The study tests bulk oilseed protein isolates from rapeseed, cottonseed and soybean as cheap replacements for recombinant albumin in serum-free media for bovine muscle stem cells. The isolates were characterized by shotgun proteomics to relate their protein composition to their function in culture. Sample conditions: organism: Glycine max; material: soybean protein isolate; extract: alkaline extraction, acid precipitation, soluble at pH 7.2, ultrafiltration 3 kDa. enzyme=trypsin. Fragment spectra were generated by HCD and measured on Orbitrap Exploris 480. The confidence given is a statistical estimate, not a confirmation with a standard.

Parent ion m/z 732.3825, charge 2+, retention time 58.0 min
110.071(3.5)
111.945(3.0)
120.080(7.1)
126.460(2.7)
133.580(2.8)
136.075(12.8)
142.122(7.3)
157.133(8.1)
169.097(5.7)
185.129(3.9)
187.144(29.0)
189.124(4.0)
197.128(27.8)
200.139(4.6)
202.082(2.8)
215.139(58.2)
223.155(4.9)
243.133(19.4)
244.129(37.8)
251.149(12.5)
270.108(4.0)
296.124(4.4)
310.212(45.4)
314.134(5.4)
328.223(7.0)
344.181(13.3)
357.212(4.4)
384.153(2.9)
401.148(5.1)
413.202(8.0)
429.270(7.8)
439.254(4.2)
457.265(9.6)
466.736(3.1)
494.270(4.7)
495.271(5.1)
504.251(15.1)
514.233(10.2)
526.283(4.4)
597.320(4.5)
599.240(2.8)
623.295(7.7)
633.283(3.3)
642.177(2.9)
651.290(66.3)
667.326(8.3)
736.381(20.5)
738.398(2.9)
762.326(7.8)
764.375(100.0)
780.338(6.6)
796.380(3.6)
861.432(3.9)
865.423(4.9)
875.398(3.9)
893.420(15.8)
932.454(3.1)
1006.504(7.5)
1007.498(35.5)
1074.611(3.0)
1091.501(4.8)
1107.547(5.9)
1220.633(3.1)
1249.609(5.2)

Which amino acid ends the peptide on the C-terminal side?
Glycine, written G.

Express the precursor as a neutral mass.
1462.750 Da, i.e. (m/z − 1.00728) × 2.

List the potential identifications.
ITLEPGDMIHIPAG (99%)

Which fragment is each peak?
int(PGDMIH)	651.290
b(2)	215.139
b(3)-H2O	310.212
y(3)	244.129
y(10)	1007.498
a(2)	187.144
b(2)-H2O	197.128
y(10)^2	504.251
int(TLE)	344.181
int(PGDMI)	514.233
b(4)	457.265
a(4)	429.270
b(3)	328.223
b(10)	1107.547
int(PGDM)	401.148
int(MIHI)	495.271
y(5)	494.270
y(4)	357.212
b(4)-H2O	439.254
int(PGD)	270.108
immonium H	110.071
b(11)	1220.633
y(7)	738.398

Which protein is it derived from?
Sucrose-binding protein (SBP, Q04672, Glycine max), residues 192 to 205 (not unique: other genes encoding it, 4).

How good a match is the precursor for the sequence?
We calculate m/z 732.3818, so the error is +1.0 ppm.